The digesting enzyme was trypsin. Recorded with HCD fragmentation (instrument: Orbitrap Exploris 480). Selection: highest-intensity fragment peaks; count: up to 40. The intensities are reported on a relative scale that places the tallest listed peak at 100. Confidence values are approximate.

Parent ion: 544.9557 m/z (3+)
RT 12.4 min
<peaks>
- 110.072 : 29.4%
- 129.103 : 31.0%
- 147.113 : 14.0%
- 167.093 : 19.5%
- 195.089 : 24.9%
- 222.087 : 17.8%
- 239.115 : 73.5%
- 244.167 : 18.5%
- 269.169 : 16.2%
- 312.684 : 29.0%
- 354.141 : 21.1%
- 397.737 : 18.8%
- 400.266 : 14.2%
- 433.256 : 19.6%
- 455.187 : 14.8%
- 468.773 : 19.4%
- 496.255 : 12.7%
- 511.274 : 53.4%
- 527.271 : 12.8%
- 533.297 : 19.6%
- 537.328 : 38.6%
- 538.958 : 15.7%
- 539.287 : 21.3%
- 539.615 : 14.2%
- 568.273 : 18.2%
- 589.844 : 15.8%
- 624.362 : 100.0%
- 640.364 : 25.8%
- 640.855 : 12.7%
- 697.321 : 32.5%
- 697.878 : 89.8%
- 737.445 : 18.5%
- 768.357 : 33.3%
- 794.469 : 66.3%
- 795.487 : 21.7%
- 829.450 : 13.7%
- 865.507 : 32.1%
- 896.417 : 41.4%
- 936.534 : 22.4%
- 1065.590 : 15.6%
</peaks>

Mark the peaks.
* 147.113 = y1 +K
* 244.167 = y2 +P
* 400.266 = y3 +R
* 537.328 = y4 +H
* 269.169 = y4++
* 624.362 = y5 +S
* 312.684 = y5++
* 737.445 = y6 +L
* 794.469 = y7 +G
* 397.737 = y7++
* 865.507 = y8 +A
* 433.256 = y8++
* 936.534 = y9 +A
* 468.773 = y9++
* 1065.590 = y10 +E
* 533.297 = y10++
* 589.844 = y11++ +I
* 640.364 = y12++ +T
* 697.878 = y13++ +D
* 511.274 = y14+++ +H
* 239.115 = b2 +TH
* 354.141 = b3 +D
* 455.187 = b4 +T
* 568.273 = b5 +I
* 697.321 = b6 +E
* 768.357 = b7 +A
* 896.417 = b9 +AG
* 129.103 = y1-H2O
* 496.255 = b10-H2O++
* 538.958 = precursor-H2O+++
* 539.287 = precursor-NH3+++
* 110.072 = imm. H

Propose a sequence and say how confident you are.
{"THDTIEAAGLSHRPK": "99%"}